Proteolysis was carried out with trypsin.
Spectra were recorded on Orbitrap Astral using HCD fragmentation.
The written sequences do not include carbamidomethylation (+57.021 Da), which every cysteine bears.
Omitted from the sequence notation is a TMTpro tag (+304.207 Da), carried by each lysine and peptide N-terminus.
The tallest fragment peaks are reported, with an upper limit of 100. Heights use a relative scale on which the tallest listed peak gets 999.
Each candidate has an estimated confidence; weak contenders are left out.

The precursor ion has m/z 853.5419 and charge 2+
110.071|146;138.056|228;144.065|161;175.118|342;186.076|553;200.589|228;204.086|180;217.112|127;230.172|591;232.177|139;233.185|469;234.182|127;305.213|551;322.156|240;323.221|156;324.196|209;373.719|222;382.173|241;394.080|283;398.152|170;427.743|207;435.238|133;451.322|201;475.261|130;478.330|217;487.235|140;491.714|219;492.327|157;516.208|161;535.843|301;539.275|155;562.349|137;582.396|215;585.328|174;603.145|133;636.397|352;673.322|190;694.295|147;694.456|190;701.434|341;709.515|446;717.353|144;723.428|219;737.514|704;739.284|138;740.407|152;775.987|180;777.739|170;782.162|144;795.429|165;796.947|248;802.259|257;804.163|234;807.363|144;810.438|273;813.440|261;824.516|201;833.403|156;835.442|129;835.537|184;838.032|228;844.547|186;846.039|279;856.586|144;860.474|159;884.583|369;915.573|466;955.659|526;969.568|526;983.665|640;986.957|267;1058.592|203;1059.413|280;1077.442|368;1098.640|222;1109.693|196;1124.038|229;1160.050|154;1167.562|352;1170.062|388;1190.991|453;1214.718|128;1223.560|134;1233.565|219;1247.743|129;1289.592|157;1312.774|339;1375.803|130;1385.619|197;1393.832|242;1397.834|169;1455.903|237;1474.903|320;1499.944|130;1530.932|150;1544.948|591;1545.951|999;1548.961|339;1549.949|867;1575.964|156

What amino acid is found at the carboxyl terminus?
Lysine (K).

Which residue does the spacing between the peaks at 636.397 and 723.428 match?
The two peaks differ by 87.031; this matches serine (S), residue mass 87.032.

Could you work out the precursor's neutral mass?
The calculation (m/z − 1.00728) × 2 returns 1705.069 Da.

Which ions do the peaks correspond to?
{"y1 +K": 451.322, "y3 +GQ": 636.397, "y4 +S": 723.428, "y6 +FV": 969.568, "b1 +K": 737.514, "b2 +F": 884.583, "b3 +V": 983.665, "b4^2+ +S": 535.843, "y2-17": 562.349, "b5-18": 1109.693, "a1": 709.515, "a2": 856.586, "a3": 955.659, "p-18^2+": 844.547, "cleaved tag": 305.213}

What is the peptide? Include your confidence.
KFVSGQK
Probability: 0.90